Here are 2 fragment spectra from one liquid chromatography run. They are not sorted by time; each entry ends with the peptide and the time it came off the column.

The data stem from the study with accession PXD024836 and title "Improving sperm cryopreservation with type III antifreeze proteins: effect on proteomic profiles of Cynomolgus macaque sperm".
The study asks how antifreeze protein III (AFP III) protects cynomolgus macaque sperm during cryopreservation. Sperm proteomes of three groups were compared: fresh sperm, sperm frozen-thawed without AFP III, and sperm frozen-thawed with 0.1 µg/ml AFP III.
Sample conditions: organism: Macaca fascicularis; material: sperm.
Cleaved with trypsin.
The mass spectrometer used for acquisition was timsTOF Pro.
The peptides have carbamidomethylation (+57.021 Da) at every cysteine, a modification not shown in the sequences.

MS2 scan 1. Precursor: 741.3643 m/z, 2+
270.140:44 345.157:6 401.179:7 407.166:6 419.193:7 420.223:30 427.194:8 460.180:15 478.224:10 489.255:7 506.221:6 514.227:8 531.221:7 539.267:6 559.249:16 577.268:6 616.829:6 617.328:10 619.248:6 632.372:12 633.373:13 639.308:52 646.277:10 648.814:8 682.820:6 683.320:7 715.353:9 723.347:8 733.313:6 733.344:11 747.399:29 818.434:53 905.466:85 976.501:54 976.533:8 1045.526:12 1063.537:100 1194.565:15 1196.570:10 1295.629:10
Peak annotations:
y4: 420.223
y6: 632.372
y7: 747.399
y8: 818.434
y9: 905.466
y10: 976.501
y11: 1063.537
y12: 1194.565
y13: 1295.629
b4: 419.193
b5: 506.221
b6: 577.268
y11-H2O: 1045.526
y13-H2O 2+: 639.308
y14-H2O 2+: 682.820
y14-NH3 2+: 683.320
b3-H2O: 270.140
b4-H2O: 401.179
b6-H2O: 559.249
b7-H2O: 646.277
a5: 478.224
Ranked matches:
1) VSTMSASADVLAMAK - 99%
tR = 42.2 min

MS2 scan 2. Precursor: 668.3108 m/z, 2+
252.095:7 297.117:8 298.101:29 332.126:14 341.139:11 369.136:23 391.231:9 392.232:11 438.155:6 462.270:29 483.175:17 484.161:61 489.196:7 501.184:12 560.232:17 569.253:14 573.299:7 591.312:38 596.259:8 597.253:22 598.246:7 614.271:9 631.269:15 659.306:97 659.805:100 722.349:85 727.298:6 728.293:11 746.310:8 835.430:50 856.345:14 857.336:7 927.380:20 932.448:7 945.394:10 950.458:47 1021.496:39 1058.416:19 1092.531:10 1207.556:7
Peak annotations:
y3: 391.231
y4: 462.270
y5: 591.312
y6: 722.349
y7: 835.430
y8: 950.458
y9: 1021.496
y10: 1092.531
y11: 1207.556
b5: 501.184
b6: 614.271
b9: 945.394
y5-H2O: 573.299
y8-H2O: 932.448
b3-H2O: 297.117
b3-NH3: 298.101
b4-NH3: 369.136
b5-H2O: 483.175
b5-NH3: 484.161
b6-H2O: 596.259
b7-H2O: 727.298
b8-H2O: 856.345
b9-H2O: 927.380
b10-H2O: 1058.416
precursor-H2O 2+: 659.306
int. MEA: 332.126
int. DIME: 489.196
precursor-H2O 2+ 13C: 659.805
Ranked matches:
1) QN[Deamidated]AADIMEAMLK - 99%
tR = 64.7 min